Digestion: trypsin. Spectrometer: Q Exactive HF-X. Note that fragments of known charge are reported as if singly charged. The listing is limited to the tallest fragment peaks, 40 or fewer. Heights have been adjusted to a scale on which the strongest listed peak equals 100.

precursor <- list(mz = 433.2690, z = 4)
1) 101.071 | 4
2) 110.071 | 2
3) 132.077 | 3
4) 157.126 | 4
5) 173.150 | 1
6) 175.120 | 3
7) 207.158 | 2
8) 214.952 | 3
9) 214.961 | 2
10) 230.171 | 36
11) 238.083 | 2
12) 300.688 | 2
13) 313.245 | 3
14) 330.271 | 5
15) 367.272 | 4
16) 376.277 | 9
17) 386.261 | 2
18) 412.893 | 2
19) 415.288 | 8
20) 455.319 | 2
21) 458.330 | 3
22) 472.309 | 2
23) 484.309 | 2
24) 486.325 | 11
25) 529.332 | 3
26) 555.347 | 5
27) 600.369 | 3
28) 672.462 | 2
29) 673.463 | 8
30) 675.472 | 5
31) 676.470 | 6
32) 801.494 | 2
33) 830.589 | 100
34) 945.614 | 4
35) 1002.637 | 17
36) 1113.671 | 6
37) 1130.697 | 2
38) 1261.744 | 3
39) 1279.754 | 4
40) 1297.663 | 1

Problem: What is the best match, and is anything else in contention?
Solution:
1. AGK[TMT6plex]NQGDPK[TMT6plex]K[TMT6plex], probability 0.99

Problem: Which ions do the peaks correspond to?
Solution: 101.071 (a2) | 230.171 (intact tag) | 300.688 (b4++) | 367.272 (y2++) | 376.277 (y1) | 415.288 (int(GK[TMT6plex])) | 455.319 (int(PK[TMT6plex])) | 458.330 (a3) | 472.309 (int(K[TMT6plex]N)) | 486.325 (b3) | 529.332 (int(GK[TMT6plex]N)) | 600.369 (b4) | 830.589 (y3) | 945.614 (y4) | 1002.637 (y5) | 1113.671 (y6-NH3) | 1130.697 (y6)

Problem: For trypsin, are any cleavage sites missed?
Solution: Yes, 2; the enzyme did not cut after K3 and K9.

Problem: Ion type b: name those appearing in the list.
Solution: b3 and b4.